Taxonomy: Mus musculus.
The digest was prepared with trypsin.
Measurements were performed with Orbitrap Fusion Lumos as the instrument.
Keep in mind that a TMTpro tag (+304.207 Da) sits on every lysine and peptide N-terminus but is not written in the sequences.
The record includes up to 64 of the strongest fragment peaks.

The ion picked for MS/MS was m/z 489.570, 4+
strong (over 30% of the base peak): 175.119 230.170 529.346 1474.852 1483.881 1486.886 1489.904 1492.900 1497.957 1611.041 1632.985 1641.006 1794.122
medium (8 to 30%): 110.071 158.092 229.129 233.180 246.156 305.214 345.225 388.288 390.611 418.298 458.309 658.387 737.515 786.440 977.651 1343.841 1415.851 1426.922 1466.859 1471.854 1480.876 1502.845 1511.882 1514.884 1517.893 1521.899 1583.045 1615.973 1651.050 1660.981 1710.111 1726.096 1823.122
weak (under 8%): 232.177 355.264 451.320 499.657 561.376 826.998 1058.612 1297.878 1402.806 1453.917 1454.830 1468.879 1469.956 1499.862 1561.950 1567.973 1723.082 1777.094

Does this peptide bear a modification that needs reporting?
No, none.

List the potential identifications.
KKQEALVAR (prob. 99%)

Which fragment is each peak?
175.119 → y1
246.156 → y2
345.225 → y3
458.309 → y4
529.346 → y5
658.387 → y6
786.440 → y7
737.515 → b1
390.611 → b2^3
1297.878 → b3
1426.922 → b4
1497.957 → b5
1611.041 → b6
1710.111 → b7
158.092 → y1-NH3
229.129 → y2-NH3
1469.956 → a5
1583.045 → a6
305.214 → tag ion

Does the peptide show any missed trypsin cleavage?
2 altogether: after K1 and K2.

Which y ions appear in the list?
y1, y2, y3, y4, y5, y6 and y7.